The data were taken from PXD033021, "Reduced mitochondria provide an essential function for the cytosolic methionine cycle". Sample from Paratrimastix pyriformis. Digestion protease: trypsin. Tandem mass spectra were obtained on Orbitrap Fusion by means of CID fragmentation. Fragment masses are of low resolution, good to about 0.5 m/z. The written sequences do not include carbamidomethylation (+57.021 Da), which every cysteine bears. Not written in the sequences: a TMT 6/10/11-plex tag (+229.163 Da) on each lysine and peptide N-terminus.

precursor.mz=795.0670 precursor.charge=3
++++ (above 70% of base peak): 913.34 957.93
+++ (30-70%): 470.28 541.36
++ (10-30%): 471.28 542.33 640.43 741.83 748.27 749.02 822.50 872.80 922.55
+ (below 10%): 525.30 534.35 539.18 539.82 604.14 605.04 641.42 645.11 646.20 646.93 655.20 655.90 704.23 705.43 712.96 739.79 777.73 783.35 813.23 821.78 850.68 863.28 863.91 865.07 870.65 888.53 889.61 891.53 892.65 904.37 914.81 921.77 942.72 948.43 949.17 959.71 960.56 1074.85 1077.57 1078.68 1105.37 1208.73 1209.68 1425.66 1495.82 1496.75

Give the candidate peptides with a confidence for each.
1. QMDTWWMTDAFTVAPVVR (very high, 99%)

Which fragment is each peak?
y4 at 470.28; y5 at 541.36; y5 isotope at 542.33; b7^2 at 605.04; y6 at 640.43; y6 isotope at 641.42; b9^2 at 712.96; b10^2 at 748.27; b11^2 at 821.78; b12^2 at 872.80; y8 at 888.53; y8 isotope at 889.61; b5 at 891.53; b5 isotope at 892.65; b13-H2O^2 at 913.34; b14^2 at 957.93; y9 at 959.71; y9 isotope at 960.56; b6 at 1077.57; b6 isotope at 1078.68; b7 at 1208.73; b7 isotope at 1209.68

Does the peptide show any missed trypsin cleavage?
Zero.

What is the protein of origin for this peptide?
Uncharacterized protein (PAPYR_11845, A0ABQ8U5D1), residues 108 to 125.

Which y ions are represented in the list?
y4, y5, y6, y8 and y9.

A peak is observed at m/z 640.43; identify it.
The signal at m/z 640.43 corresponds to y6, namely the last 6 residues (VAPVVR), charge 1+.